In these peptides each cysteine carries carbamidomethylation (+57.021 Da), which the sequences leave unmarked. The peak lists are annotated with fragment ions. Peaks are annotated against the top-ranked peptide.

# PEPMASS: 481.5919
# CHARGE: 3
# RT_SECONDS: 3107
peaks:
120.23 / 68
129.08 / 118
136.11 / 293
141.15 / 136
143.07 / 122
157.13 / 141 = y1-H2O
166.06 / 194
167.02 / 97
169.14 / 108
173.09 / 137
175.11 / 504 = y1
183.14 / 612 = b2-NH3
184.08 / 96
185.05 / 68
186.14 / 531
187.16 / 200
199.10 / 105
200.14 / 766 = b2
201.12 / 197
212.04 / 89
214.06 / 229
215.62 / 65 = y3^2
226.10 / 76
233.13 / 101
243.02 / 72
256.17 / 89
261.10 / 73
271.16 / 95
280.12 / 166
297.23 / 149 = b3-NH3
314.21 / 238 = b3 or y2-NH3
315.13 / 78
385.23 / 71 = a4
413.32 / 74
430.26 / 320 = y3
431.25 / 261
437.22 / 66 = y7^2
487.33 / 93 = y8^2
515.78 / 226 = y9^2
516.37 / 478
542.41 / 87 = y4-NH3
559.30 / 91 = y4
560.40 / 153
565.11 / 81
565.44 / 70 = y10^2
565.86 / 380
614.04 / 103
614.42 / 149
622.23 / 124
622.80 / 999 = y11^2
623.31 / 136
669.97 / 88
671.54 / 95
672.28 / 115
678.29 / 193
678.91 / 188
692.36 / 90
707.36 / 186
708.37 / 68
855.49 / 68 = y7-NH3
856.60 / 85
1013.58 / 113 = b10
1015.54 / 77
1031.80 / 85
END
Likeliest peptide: AQNVGTALEEVRR [almost certain, 99%]
Chemical formula: C59H103N21O21
Monoisotopic mass: 1441.7637 Da
Error: -6.8 ppm
Intensity explained: 41%
Cleavages seen: 8 of 12
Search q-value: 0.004
Taxon: Prymnesium parvum
Measured neutral mass: 1441.754 Da
Order not fixed by the main ion series: A1-Q2, A7-E9, V11-R12

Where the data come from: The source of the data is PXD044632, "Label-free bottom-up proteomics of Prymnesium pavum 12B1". Taxonomy: Prymnesium parvum. The peptides result from digestion with trypsin. The measurements used Orbitrap Fusion as the mass spectrometer and HCD for fragmentation. Expect fragment mass errors of up to 0.5 m/z.